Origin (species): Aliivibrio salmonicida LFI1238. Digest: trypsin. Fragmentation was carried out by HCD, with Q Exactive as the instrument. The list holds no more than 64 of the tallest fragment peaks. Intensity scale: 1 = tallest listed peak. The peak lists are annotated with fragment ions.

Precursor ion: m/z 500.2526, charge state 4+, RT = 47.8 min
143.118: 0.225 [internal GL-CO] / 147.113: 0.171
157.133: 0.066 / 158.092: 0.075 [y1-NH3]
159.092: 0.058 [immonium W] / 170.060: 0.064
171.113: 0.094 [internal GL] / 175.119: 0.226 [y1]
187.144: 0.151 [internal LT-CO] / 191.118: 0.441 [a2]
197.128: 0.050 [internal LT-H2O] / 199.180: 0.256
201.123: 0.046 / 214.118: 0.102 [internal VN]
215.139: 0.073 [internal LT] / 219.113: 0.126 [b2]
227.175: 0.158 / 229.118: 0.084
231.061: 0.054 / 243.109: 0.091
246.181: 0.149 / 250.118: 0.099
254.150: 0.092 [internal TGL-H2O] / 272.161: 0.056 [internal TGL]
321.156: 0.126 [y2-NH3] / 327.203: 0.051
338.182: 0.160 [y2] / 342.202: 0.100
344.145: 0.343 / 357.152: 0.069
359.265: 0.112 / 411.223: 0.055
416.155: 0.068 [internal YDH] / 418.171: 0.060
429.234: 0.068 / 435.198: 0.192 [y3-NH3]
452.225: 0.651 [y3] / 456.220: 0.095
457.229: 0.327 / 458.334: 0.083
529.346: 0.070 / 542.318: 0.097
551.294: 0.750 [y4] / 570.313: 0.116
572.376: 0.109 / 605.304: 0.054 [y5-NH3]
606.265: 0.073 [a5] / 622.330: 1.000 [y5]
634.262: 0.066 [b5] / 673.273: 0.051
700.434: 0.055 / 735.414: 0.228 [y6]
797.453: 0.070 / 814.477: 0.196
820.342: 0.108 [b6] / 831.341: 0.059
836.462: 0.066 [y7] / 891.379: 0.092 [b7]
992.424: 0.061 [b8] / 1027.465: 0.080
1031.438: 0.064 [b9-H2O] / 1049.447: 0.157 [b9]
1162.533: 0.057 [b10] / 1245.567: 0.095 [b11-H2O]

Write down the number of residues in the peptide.
17 residues.

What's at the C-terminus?
R, that is, arginine.

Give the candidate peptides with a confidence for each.
1. AFYDHWATGLTLAVNYR (high, 99%)
Likely co-fragmented peptide: LLDDLINQNVIVK, charge 3, m/z 499.63; its peaks: y1 147.11, b2 227.18, y2 246.18, b3 342.20, y3 359.27, b4 457.23, y4 458.33, b5 570.31, y5 572.38, y6 700.43, y7 814.48